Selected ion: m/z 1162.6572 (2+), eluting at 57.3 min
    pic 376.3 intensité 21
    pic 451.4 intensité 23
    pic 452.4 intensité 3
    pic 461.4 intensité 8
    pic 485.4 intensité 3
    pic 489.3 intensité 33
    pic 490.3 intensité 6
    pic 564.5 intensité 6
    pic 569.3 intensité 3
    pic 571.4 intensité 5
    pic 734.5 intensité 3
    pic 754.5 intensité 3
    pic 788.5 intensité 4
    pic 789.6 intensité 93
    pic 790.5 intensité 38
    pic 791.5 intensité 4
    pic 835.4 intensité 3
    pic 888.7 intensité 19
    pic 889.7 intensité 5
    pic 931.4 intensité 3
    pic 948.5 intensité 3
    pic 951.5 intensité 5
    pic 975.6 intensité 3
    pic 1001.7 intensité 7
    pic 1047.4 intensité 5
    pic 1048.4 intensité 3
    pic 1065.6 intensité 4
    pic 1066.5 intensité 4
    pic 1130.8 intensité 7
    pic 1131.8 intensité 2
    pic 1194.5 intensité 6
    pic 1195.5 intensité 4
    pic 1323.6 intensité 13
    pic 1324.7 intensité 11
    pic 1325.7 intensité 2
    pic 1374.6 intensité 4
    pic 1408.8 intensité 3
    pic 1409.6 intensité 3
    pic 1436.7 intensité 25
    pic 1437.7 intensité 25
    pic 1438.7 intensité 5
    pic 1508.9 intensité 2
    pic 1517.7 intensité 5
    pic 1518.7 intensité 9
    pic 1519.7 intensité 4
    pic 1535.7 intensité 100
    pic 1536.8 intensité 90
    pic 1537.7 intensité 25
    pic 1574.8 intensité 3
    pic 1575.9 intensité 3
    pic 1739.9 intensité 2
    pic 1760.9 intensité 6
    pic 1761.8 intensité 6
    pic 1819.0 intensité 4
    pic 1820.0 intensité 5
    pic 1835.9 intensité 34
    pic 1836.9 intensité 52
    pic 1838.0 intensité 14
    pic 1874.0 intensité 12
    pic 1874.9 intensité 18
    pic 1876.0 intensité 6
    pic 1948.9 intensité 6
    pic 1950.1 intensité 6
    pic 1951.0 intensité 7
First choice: (+304.21)-ALPFW(+31.99)NEEIVPQIK(+304.21)
Estimated probability: 90%
Modified residues: an iTRAQ 8-plex tag on the N-terminus, dioxidation on W5 and an iTRAQ 8-plex tag on K14; Molecular formula: C95[13C]14H170N24[15N]2O29; Precursor error: -1.7 ppm; Bond coverage: 10 of 13; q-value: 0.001; Source protein: Phosphoglycerate mutase 1 (Pgam1, P25113); Stretches of unproven order: P3-W5, P11-Q12
Fragment annotation: 451.4 = y1 | 564.5 = y2 | 789.6 = y4 | 888.7 = y5 | 1001.7 = y6 | 1130.8 = y7 | 1835.9 = y12 | 1948.9 = y13 | 376.3 = b1 | 489.3 = b2 | 951.5 = b5 | 1065.6 = b6 | 1194.5 = b7 | 1323.6 = b8 | 1436.7 = b9 | 1535.7 = b10 | 1760.9 = b12 | 1874.0 = b13 | 1574.8 = y10-NH3 | 1819.0 = y12-NH3 | 1047.4 = b6-H2O | 1517.7 = b10-H2O | 1518.7 = b10-NH3 | 461.4 = a2 | 1408.8 = a9 | 452.4 = y1 isotope | 490.3 = b2 isotope | 790.5 = y4 isotope | 889.7 = y5 isotope | 1131.8 = y7 isotope | 1195.5 = b7 isotope | 1324.7 = b8 isotope | 1437.7 = b9 isotope | 1519.7 = b10-NH3 isotope | 1536.8 = b10 isotope | 1575.9 = y10-NH3 isotope | 1761.8 = b12 isotope | 1820.0 = y12-NH3 isotope | 1950.1 = y13 isotope

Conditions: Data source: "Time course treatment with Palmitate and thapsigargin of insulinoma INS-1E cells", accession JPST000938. Species: Rattus rattus. Digestion of the proteins employed trypsin. These are CID spectra acquired on LTQ Orbitrap Velos. Expect fragment mass errors of up to 0.5 m/z.